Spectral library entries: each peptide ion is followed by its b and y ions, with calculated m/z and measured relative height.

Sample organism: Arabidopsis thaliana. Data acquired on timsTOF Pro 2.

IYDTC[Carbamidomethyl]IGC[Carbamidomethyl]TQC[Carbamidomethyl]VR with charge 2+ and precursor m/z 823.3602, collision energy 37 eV
277.155 82 b(2)
434.218 39 y(3)
493.229 72 b(4)
653.260 59 b(5)
663.324 46 y(5)
766.344 55 b(6)
823.355 61 y(6)
823.365 100 b(7)
880.376 64 y(7)
983.396 62 b(8)
993.460 65 y(8)
1153.491 68 y(9)
1254.539 59 y(10)

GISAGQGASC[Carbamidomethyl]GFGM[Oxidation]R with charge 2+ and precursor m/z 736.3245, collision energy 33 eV
583.266 60 y(5)
642.321 76 b(8)
743.296 61 y(6)
830.328 63 y(7)
901.365 100 y(8)
958.387 23 y(9)
1086.446 18 y(10)
1143.467 58 y(11)
1150.495 81 b(13)
1301.536 47 y(13)

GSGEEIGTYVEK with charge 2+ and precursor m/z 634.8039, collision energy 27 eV
331.125 34 b(4)
375.224 41 y(3)
460.167 94 b(5)
573.251 23 b(6)
639.335 54 y(5)
696.356 100 y(6)
731.321 81 b(8)
809.440 50 y(7)
938.483 74 y(8)

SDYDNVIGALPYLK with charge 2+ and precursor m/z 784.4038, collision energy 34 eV
366.130 100 b(3)
423.260 27 y(3)
481.157 43 b(4)
520.313 44 y(4)
595.199 15 b(5)
633.397 30 y(5)
694.268 30 b(6)
704.434 39 y(6)
761.456 49 y(7)
807.352 56 b(7)
864.373 33 b(8)
874.540 61 y(8)
935.411 53 b(9)
1202.678 39 y(11)

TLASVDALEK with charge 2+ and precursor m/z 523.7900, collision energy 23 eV
276.155 27 y(2)
389.239 53 y(3)
460.277 34 y(4)
587.304 44 b(6)
674.372 55 y(6)
761.404 47 y(7)
832.441 100 y(8)
945.525 18 y(9)

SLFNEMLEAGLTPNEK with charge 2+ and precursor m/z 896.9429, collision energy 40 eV
201.123 64 b(2)
390.198 48 y(3)
487.251 89 y(4)
588.299 59 y(5)
591.277 70 b(5)
701.383 46 y(6)
722.318 63 b(6)
758.404 41 y(7)
829.441 100 y(8)
835.402 51 b(7)
958.484 89 y(9)
964.444 53 b(8)
1035.482 56 b(9)
1071.568 59 y(10)
1092.503 51 b(10)
1202.609 6 y(11)
1205.587 25 b(11)
1592.762 44 y(14)

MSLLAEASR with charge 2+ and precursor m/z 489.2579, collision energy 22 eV
332.164 54 b(3)
445.248 46 b(4)
462.231 85 y(4)
516.285 24 b(5)
533.268 28 y(5)
645.328 24 b(6)
646.352 100 y(6)
759.436 49 y(7)
846.468 64 y(8)

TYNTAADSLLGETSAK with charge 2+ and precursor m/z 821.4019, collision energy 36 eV
265.118 31 b(2)
480.209 59 b(4)
535.272 58 y(5)
551.246 67 b(5)
592.294 100 y(6)
622.283 52 b(6)
705.378 71 y(7)
818.462 38 y(8)
905.494 26 y(9)
937.426 16 b(9)
1020.521 34 y(10)
1050.510 62 b(10)
1091.558 49 y(11)
1162.595 40 y(12)
1236.574 52 b(12)
1263.643 24 y(13)

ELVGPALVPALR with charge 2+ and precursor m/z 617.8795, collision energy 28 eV
243.134 100 b(2)
456.293 65 y(4)
555.361 80 y(5)
668.445 54 y(6)
779.466 45 b(8)
836.535 48 y(8)
893.557 69 y(9)
992.625 41 y(10)

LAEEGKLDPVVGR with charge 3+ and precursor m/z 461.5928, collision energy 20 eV
331.209 54 y(3)
430.277 74 y(4)
527.330 44 y(5)
599.825 81 y(11) 2+
604.830 75 b(12) 2+
635.344 100 y(12) 2+
642.357 86 y(6)
755.441 59 y(7)
940.557 19 y(9)

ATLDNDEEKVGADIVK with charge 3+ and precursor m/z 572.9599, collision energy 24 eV
401.203 59 b(4)
515.246 62 b(5)
602.351 51 y(6)
701.419 42 y(7)
716.352 100 y(13) 2+
772.894 78 y(14) 2+

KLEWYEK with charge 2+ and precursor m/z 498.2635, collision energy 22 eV
371.229 81 b(3)
439.219 47 y(3)
625.298 54 y(4)
720.372 51 b(5)
754.341 100 y(5)
849.414 42 b(6)
867.425 28 y(6)

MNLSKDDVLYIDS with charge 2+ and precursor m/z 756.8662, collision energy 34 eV
359.175 100 b(3)
497.224 79 y(4)
574.302 59 b(5)
610.308 68 y(5)
903.424 51 b(8)
1016.508 67 b(9)
1179.571 48 b(10)
1292.656 99 b(11)